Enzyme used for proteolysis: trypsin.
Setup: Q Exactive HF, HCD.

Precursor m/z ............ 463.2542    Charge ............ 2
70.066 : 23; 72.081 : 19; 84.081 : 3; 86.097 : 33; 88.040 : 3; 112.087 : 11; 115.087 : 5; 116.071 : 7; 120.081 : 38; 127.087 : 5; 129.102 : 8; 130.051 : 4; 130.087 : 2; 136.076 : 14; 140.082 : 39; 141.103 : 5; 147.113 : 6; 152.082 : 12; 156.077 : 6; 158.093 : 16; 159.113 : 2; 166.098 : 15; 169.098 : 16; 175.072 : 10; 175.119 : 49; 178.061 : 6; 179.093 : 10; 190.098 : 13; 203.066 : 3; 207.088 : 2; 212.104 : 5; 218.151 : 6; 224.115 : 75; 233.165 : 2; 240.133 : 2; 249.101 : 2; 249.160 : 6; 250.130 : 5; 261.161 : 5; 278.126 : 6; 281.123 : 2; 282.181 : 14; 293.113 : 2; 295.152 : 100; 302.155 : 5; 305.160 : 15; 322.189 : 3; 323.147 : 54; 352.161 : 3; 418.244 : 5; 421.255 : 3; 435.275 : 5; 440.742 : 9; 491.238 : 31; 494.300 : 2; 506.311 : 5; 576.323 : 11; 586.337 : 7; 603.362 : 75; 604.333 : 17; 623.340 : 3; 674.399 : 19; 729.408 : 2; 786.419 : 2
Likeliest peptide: HGGAPLAFR (95%)
Molecular formula: C42H64N14O10
Theoretical neutral mass: 924.4930 Da
Error: +0.9 ppm
Share of listed intensity explained: 62%
Cleavages seen: 5 of 8
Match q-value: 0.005
Order taken from the database: H1-G3, L6-A7
Peaks accounted for: 70.066 (imm P); 86.097 (imm L/I); 112.087 (imm R-17); 120.081 (imm F); 141.103 (internal-AP-28); 158.093 (y1-17); 169.098 (internal-AP); 175.119 (y1); 224.115 (a3); 282.181 (internal-APL); 295.152 (a4); 305.160 (y2-17); 322.189 (y2); 323.147 (b4); 506.311 (y4); 586.337 (y5-17); 603.362 (y5); 674.399 (y6)